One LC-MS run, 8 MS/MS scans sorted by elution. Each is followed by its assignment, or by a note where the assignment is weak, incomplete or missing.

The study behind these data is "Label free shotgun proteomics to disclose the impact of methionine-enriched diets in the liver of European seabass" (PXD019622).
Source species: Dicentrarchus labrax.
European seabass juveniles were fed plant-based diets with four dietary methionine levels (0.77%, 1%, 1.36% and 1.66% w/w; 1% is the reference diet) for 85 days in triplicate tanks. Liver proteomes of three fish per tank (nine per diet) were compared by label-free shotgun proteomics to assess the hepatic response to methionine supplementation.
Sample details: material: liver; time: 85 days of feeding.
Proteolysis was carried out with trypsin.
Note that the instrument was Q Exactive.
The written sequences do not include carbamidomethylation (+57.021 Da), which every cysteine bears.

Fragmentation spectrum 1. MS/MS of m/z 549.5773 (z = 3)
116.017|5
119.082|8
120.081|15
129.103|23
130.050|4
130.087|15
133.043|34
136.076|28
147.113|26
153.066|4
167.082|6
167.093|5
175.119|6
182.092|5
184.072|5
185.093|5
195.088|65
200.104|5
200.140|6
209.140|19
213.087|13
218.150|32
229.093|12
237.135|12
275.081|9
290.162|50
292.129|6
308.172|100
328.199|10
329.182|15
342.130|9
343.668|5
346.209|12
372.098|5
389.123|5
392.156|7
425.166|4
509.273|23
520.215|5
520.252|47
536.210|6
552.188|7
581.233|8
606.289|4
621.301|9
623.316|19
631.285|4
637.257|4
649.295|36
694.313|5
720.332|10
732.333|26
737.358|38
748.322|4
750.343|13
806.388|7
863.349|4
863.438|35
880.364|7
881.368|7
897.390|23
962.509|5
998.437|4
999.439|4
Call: unknown

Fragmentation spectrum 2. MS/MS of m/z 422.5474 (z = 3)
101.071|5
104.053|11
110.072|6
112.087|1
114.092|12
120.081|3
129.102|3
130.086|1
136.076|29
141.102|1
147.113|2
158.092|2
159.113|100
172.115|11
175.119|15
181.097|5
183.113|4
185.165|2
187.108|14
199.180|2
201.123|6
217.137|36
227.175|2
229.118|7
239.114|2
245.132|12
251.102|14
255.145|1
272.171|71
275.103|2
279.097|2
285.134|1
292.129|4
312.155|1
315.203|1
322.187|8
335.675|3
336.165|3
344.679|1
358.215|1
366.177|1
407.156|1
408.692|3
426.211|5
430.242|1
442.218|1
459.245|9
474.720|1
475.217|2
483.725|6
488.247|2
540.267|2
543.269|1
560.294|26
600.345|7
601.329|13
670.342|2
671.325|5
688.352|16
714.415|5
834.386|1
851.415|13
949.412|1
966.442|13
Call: no confident match

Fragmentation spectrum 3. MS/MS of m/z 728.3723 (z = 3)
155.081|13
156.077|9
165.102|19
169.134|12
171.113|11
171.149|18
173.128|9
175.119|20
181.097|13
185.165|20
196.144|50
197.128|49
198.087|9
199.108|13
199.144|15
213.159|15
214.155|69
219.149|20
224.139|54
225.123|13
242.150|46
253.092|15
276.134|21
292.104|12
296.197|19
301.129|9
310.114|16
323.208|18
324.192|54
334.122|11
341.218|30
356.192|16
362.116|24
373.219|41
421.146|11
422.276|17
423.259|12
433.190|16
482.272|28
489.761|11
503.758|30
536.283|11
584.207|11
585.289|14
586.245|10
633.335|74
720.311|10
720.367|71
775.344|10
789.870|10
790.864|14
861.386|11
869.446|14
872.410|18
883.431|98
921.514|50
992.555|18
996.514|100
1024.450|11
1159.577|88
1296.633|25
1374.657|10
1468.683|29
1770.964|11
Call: not identified

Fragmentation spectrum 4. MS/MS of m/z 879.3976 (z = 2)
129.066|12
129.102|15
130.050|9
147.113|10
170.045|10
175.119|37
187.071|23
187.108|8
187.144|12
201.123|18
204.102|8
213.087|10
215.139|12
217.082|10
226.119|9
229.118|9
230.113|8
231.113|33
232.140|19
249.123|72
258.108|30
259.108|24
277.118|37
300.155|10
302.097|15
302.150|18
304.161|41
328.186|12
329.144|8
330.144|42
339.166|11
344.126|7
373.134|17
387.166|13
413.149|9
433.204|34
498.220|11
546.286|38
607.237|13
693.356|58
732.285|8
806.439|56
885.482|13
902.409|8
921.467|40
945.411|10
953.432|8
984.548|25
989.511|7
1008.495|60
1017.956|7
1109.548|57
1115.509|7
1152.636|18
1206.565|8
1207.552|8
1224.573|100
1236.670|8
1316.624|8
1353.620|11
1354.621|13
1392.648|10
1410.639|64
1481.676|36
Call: no peptide assigned

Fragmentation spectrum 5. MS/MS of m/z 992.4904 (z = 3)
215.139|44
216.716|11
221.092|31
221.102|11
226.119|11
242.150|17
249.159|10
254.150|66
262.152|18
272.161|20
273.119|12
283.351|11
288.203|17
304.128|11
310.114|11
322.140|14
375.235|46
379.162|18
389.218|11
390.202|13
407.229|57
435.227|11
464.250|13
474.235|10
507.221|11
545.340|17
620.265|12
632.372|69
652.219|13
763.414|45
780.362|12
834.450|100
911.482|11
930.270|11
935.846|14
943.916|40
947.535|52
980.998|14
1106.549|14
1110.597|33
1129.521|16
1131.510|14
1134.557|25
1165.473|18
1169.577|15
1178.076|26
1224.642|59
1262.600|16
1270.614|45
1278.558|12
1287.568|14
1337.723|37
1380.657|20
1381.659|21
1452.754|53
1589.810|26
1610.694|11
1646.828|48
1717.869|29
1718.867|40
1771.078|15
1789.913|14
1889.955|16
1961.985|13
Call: no confident match

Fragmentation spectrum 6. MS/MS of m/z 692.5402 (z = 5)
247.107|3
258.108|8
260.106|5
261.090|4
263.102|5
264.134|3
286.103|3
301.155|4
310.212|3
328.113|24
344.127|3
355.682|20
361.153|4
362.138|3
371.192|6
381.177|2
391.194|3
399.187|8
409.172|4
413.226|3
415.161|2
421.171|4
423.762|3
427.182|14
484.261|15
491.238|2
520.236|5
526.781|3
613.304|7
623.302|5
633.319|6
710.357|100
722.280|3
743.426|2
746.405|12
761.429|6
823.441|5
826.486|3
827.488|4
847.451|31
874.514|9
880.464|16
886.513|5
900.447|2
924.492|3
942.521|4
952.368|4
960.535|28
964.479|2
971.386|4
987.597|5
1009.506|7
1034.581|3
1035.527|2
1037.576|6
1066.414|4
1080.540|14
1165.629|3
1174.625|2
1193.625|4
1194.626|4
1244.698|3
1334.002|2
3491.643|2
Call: SAFDSTMETMQYPQIHTIAIIAEGIPEAHTR
Est. probability: 0.90
Peak identities:
internal AEG: 258.108
internal MQ: 260.106
internal ME: 261.090
internal FD: 263.102
internal TME-H2O: 344.127
y6++: 355.682
internal TMQ: 361.153
internal TME: 362.138
internal IAEG: 371.192
y3: 413.226
b4: 421.171
y4: 484.261
y5: 613.304
y6: 710.357
b7-H2O: 722.280
y7: 823.441
y8: 880.464
b9-H2O: 952.368
y9: 1009.506
y10: 1080.540
y11: 1193.625
y11 isotope: 1194.626

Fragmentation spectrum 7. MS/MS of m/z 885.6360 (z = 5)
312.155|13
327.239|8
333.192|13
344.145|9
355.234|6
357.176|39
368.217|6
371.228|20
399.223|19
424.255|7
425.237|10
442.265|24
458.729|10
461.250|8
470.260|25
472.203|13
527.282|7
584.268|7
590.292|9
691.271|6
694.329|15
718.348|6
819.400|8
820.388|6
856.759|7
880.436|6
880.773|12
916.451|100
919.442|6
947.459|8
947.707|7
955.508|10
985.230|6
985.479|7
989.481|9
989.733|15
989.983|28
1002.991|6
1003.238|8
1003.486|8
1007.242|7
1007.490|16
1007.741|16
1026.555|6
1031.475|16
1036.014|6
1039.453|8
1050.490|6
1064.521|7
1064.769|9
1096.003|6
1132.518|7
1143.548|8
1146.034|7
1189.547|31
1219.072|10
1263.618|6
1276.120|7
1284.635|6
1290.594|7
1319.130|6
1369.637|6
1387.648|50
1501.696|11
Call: GLDLAGLLDDLEKAPEHSIFVLHACAHNPTGTDPTQEQWK
Est. probability: 0.90
Peak identities:
y2: 333.192
internal LDD: 344.145
internal LAGL: 355.234
internal DLAG: 357.176
a4: 371.228
b4: 399.223
a5: 442.265
y7++: 458.729
y3: 461.250
b5: 470.260
internal PTGTD: 472.203
b6: 527.282
internal PTQEQ: 584.268
y4: 590.292
y12++: 694.329
y5: 718.348
y6: 819.400
y7: 916.451
y8: 1031.475
y18++: 1039.453
y19++: 1096.003
y9: 1132.518
y10: 1189.547
y21++: 1219.072
y11: 1290.594
y23++: 1319.130
y12-H2O: 1369.637
y12: 1387.648
y13: 1501.696

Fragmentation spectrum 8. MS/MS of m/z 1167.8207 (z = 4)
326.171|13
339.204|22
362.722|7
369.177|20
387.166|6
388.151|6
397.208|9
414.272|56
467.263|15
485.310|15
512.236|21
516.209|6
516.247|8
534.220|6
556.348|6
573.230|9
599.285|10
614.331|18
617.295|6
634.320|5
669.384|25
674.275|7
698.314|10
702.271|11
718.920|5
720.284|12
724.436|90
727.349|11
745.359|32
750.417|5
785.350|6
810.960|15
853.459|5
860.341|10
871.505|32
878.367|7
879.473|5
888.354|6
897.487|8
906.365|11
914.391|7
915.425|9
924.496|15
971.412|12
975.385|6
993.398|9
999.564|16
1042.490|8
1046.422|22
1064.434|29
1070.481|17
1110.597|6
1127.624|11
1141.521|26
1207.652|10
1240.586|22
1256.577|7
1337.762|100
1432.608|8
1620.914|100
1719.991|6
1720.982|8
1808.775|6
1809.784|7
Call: no reliable match